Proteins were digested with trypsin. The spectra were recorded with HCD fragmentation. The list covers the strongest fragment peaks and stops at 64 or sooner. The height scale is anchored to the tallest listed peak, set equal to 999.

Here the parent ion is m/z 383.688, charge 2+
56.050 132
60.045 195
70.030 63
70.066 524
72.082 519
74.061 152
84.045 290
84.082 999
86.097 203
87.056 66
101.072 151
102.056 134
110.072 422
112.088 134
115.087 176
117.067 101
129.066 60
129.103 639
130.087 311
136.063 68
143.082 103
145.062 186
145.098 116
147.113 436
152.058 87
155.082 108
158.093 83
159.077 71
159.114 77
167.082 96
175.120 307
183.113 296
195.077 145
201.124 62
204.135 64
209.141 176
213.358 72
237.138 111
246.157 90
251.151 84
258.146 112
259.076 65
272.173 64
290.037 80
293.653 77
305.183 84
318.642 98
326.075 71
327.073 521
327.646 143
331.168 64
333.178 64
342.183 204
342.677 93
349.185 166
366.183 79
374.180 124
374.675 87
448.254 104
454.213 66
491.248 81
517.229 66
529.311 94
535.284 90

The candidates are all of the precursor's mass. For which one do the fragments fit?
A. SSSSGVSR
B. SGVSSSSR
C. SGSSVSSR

C; SGSSVSSR. Compare the matched b and y ions: 1 for A, 3 for B and 5 for C.

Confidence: 0.99
Fragment assignments: imm. V at 72.082, y1 at 175.120, a1 at 60.045, b2 at 145.062, y3 at 349.185, imm. R-NH3 at 112.088, y4 at 448.254, a2 at 117.067, y5 at 535.284, y1-NH3 at 158.093